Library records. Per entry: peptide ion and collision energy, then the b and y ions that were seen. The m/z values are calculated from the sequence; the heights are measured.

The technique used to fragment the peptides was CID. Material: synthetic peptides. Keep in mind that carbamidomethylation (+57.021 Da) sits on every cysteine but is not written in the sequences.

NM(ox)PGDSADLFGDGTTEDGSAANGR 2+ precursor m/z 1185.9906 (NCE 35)
```text
417.2205: I = 2.00 [y4]
488.2576: I = 2.00 [y5]
531.1868: I = 2.00 [b5]
575.2896: I = 2.00 [y6]
632.3110: I = 16.00 [y7]
747.3380: I = 8.00 [y8]
804.2828: I = 3.00 [b8]
876.3806: I = 5.00 [y9]
877.3848: I = 2.00 [y18^2]
917.3669: I = 2.00 [b9]
977.4283: I = 8.00 [y10]
978.4143: I = 3.00 [y20^2]
1055.4514: I = 100.00 [y22^2]
1064.4353: I = 6.00 [b10]
1078.4760: I = 3.00 [y11]
1121.4568: I = 2.00 [b11]
1128.9691: I = 3.00 [y23^2]
1135.4974: I = 23.00 [y12]
1236.4838: I = 6.00 [b12]
1250.5244: I = 4.00 [y13]
1307.5458: I = 24.00 [y14]
1394.5529: I = 1.00 [b14]
1454.6143: I = 14.00 [y15]
1567.6984: I = 9.00 [y16]
1624.6432: I = 2.00 [b16]
1682.7252: I = 5.00 [y17]
1739.6700: I = 5.00 [b17]
1753.7623: I = 2.00 [y18]
1840.7944: I = 5.00 [y19]
```

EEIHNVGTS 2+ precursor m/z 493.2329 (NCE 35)
```text
207.0975: I = 20.31 [y2]
259.0925: I = 6.25 [b2]
264.1190: I = 17.19 [y3]
361.6770: I = 3.12 [b6^2]
363.1874: I = 10.94 [y4]
364.1903: I = 4.69 [y7^2]
372.1765: I = 4.69 [b3]
428.7116: I = 15.62 [y8^2]
440.7116: I = 100.00 [b8^2]
477.2303: I = 15.62 [y5]
509.2354: I = 3.12 [b4]
614.2892: I = 12.50 [y6]
623.2784: I = 9.38 [b5]
722.3468: I = 28.12 [b6]
727.3734: I = 14.06 [y7]
779.3682: I = 10.94 [b7]
856.4159: I = 6.25 [y8]
880.4159: I = 12.50 [b8]
```

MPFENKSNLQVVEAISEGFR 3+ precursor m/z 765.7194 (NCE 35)
```text
229.1005: I = 2.00 [b2]
322.1874: I = 4.00 [y2]
354.6874: I = 1.00 [y6^2]
374.1783: I = 6.00 [b6^2]
376.1689: I = 6.00 [b3]
379.2088: I = 22.00 [y3]
390.2060: I = 1.00 [y7^2]
417.6944: I = 2.00 [b7^2]
454.7273: I = 4.00 [y8^2]
474.7158: I = 2.00 [b8^2]
504.2614: I = 5.00 [y9^2]
505.2115: I = 8.00 [b4]
508.2514: I = 31.01 [y4]
531.2579: I = 7.00 [b9^2]
553.7957: I = 4.00 [y10^2]
595.2834: I = 85.99 [y5]
617.8250: I = 5.00 [y11^2]
619.2545: I = 11.00 [b5]
644.8214: I = 70.02 [b11^2]
674.3670: I = 7.00 [y12^2]
694.3556: I = 54.00 [b12^2]
708.3675: I = 66.02 [y6]
731.3884: I = 6.00 [y13^2]
747.3494: I = 100.00 [b6]
758.8768: I = 4.00 [b13^2]
779.4046: I = 54.98 [y7]
794.3954: I = 58.01 [b14^2]
834.3815: I = 3.00 [b7]
838.9520: I = 3.00 [y15^2]
850.9374: I = 42.99 [b15^2]
894.4535: I = 25.00 [b16^2]
895.9734: I = 13.00 [y16^2]
908.4472: I = 93.02 [y8]
948.4244: I = 4.00 [b8]
958.9747: I = 9.00 [b17^2]
960.4947: I = 7.00 [y17^2]
987.4855: I = 7.00 [b18^2]
1007.5156: I = 74.02 [y9]
1034.0289: I = 26.00 [y18^2]
1061.0197: I = 9.00 [b19^2]
1061.5084: I = 20.00 [b9]
1082.5553: I = 18.01 [y19^2]
1106.5841: I = 25.00 [y10]
1189.5670: I = 7.00 [b10]
1234.6426: I = 3.00 [y11]
1288.6354: I = 9.00 [b11]
1387.7039: I = 4.00 [b12]
```

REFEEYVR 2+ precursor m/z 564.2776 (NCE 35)
```text
175.1190: I = 35.01 [y1]
274.1874: I = 4.00 [y2]
286.1510: I = 12.00 [b2]
421.7058: I = 1.00 [y6^2]
427.6876: I = 1.00 [b6^2]
433.2194: I = 18.99 [b3]
437.2507: I = 77.00 [y3]
566.2933: I = 2.00 [y4]
691.3046: I = 100.00 [b5]
695.3359: I = 12.00 [y5]
842.4043: I = 50.98 [y6]
854.3679: I = 75.98 [b6]
953.4363: I = 99.02 [b7]
971.4469: I = 45.00 [y7]
```

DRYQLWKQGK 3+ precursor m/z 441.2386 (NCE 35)
```text
136.5713: I = 11.43 [b2^2]
147.1128: I = 31.42 [y1]
166.6001: I = 5.71 [y3^2]
204.1343: I = 14.28 [y2]
218.1030: I = 2.86 [b3^2]
230.6475: I = 14.28 [y4^2]
272.1353: I = 17.14 [b2]
282.1323: I = 17.14 [b4^2]
323.6872: I = 25.71 [y5^2]
332.1928: I = 34.28 [y3]
338.6743: I = 14.28 [b5^2]
380.2292: I = 51.41 [y6^2]
435.1987: I = 11.43 [b3]
444.2585: I = 5.71 [y7^2]
460.2878: I = 71.44 [y4]
495.7614: I = 39.99 [b7^2]
525.7902: I = 42.85 [y8^2]
559.7907: I = 19.99 [b8^2]
563.2573: I = 100.00 [b4]
588.3015: I = 79.98 [b9^2]
646.3671: I = 77.15 [y5]
676.3413: I = 71.44 [b5]
759.4512: I = 14.28 [y6]
862.4206: I = 17.14 [b6]
990.5156: I = 5.71 [b7]
```

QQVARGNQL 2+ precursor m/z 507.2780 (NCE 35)
```text
377.7014: I = 16.66 [b7^2]
441.7307: I = 50.00 [b8^2]
587.3260: I = 50.00 [y5]
658.3631: I = 100.00 [y6]
757.4315: I = 50.00 [y7]
```

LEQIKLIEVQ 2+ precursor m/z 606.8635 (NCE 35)
```text
243.1339: I = 10.00 [b2]
246.1448: I = 21.00 [y2]
363.2314: I = 3.00 [b6^2]
371.1925: I = 18.99 [b3]
375.1874: I = 28.00 [y3]
419.7735: I = 2.00 [b7^2]
421.7709: I = 1.00 [y7^2]
484.2766: I = 26.00 [b4]
485.8002: I = 23.00 [y8^2]
488.2715: I = 14.00 [y4]
533.8290: I = 18.99 [b9^2]
550.3215: I = 8.00 [y9^2]
601.3555: I = 1.00 [y5]
612.3715: I = 3.00 [b5]
725.4556: I = 18.99 [b6]
729.4505: I = 31.01 [y6]
838.5397: I = 100.00 [b7]
842.5346: I = 18.01 [y7]
967.5823: I = 54.00 [b8]
970.5931: I = 26.00 [y8]
1066.6506: I = 87.99 [b9]
```

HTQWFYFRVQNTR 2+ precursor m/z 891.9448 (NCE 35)
```text
276.1666: I = 13.89 [y2]
367.1725: I = 13.89 [b3]
390.2096: I = 22.22 [y3]
432.1954: I = 8.33 [b6^2]
460.7567: I = 11.11 [y7^2]
505.7296: I = 11.11 [b7^2]
518.2681: I = 66.65 [y4]
542.2883: I = 8.33 [y8^2]
553.2518: I = 50.00 [b4]
583.7802: I = 13.89 [b8^2]
615.8226: I = 16.66 [y9^2]
617.3365: I = 97.22 [y5]
633.3143: I = 19.45 [b9^2]
697.3436: I = 25.00 [b10^2]
700.3202: I = 58.35 [b5]
708.8622: I = 44.43 [y10^2]
754.3651: I = 44.43 [b11^2]
772.8915: I = 100.00 [y11^2]
773.4377: I = 13.89 [y6]
804.8890: I = 75.00 [b12^2]
823.4153: I = 94.43 [y12^2]
863.3835: I = 86.13 [b6]
920.5061: I = 22.22 [y7]
1010.4519: I = 27.78 [b7]
1083.5695: I = 22.22 [y8]
1166.5530: I = 47.22 [b8]
1230.6378: I = 30.57 [y9]
1265.6215: I = 27.78 [b9]
1393.6801: I = 27.78 [b10]
1416.7172: I = 11.11 [y10]
1507.7229: I = 16.66 [b11]
1544.7758: I = 13.89 [y11]
1608.7706: I = 36.11 [b12]
1645.8234: I = 2.78 [y12]
```

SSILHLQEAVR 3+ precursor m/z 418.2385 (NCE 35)
```text
175.0713: I = 15.00 [b2]
274.1874: I = 1.00 [y2]
288.1554: I = 3.00 [b3]
345.2245: I = 3.00 [y3]
358.2085: I = 5.00 [y6^2]
390.2242: I = 13.00 [b7^2]
401.2395: I = 6.00 [b4]
426.7379: I = 8.00 [y7^2]
454.7455: I = 1.00 [b8^2]
474.2671: I = 8.00 [y4]
483.2800: I = 34.01 [y8^2]
490.2640: I = 1.00 [b9^2]
538.2984: I = 2.00 [b5]
539.8220: I = 100.00 [y9^2]
583.3380: I = 11.00 [y10^2]
602.3256: I = 2.00 [y5]
651.3824: I = 2.00 [b6]
```

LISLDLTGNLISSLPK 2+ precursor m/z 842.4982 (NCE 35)
```text
244.1656: I = 17.00 [y2]
314.2074: I = 3.00 [b3]
357.2496: I = 25.00 [y3]
427.2915: I = 2.00 [b4]
444.2816: I = 58.01 [y4]
515.3006: I = 1.00 [y10^2]
531.3137: I = 58.98 [y5]
542.3184: I = 16.00 [b5]
629.3561: I = 3.00 [y12^2]
644.3978: I = 39.99 [y6]
655.4025: I = 18.99 [b6]
685.8981: I = 7.00 [y13^2]
729.4141: I = 29.00 [y14^2]
756.4502: I = 18.01 [b7]
757.4818: I = 18.99 [y7]
785.9562: I = 7.00 [y15^2]
813.4716: I = 25.00 [b8]
871.5247: I = 24.00 [y8]
927.5146: I = 13.00 [b9]
928.5462: I = 100.00 [y9]
1029.5939: I = 98.00 [y10]
1040.5986: I = 25.00 [b10]
1142.6780: I = 26.00 [y11]
1153.6827: I = 27.00 [b11]
1240.7147: I = 38.99 [b12]
1257.7048: I = 34.01 [y12]
1327.7467: I = 28.00 [b13]
1370.7889: I = 5.00 [y13]
1440.8308: I = 42.99 [b14]
1457.8210: I = 15.00 [y14]
1537.8835: I = 2.00 [b15]
```

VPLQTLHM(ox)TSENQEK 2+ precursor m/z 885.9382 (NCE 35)
```text
438.2711: I = 13.33 [b4]
518.2569: I = 39.99 [y4]
539.3188: I = 6.67 [b5]
647.2995: I = 13.33 [y5]
652.4028: I = 20.00 [b6]
684.3348: I = 13.33 [b12^2]
731.3356: I = 26.66 [y12^2]
734.3315: I = 26.66 [y6]
748.3641: I = 20.00 [b13^2]
787.8776: I = 39.99 [y13^2]
789.4617: I = 53.32 [b7]
812.8854: I = 39.99 [b14^2]
835.3792: I = 33.33 [y7]
836.4040: I = 79.98 [y14^2]
936.4971: I = 26.66 [b8]
982.4146: I = 33.33 [y8]
1037.5448: I = 20.00 [b9]
1119.4735: I = 100.00 [y9]
1124.5769: I = 6.67 [b10]
1232.5576: I = 33.33 [y10]
1253.6195: I = 39.99 [b11]
1333.6052: I = 33.33 [y11]
1367.6624: I = 13.33 [b12]
1461.6638: I = 13.33 [y12]
1495.7209: I = 26.66 [b13]
1574.7479: I = 6.67 [y13]
```

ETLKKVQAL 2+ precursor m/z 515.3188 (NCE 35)
```text
203.1390: I = 34.62 [y2]
231.0975: I = 7.69 [b2]
331.1976: I = 11.54 [y3]
344.1816: I = 7.69 [b3]
350.2236: I = 7.69 [b6^2]
400.2737: I = 61.52 [y7^2]
414.2529: I = 7.69 [b7^2]
430.2660: I = 7.69 [y4]
449.7715: I = 88.48 [b8^2]
450.7975: I = 100.00 [y8^2]
472.2766: I = 7.69 [b4]
558.3610: I = 84.62 [y5]
600.3715: I = 7.69 [b5]
686.4559: I = 61.52 [y6]
699.4399: I = 19.23 [b6]
799.5400: I = 34.62 [y7]
827.4985: I = 15.38 [b7]
898.5356: I = 3.85 [b8]
```

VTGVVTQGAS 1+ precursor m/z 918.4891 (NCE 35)
```text
357.2133: I = 3.00 [b4]
362.1670: I = 3.00 [y4]
456.2816: I = 7.00 [b5]
463.2147: I = 18.99 [y5]
557.3293: I = 4.00 [b6]
562.2831: I = 7.00 [y6]
685.3879: I = 40.99 [b7]
718.3730: I = 10.00 [y8]
742.4094: I = 14.00 [b8]
813.4465: I = 100.00 [b9]
819.4207: I = 2.00 [y9]
```

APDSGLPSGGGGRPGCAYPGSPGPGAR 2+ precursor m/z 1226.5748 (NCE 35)
```text
554.3045: I = 3.00 [y6]
778.8730: I = 1.00 [y16^2]
795.4108: I = 7.00 [y9]
864.4052: I = 1.00 [y19^2]
956.4476: I = 4.00 [y21^2]
958.4741: I = 2.00 [y10]
1029.5112: I = 2.00 [y11]
1041.5004: I = 2.00 [y23^2]
1075.4896: I = 3.00 [b24^2]
1085.0164: I = 100.00 [y24^2]
1109.5334: I = 3.00 [b13]
1142.5298: I = 29.00 [y25^2]
1343.6161: I = 10.00 [y14]
1657.7388: I = 2.00 [b18]
```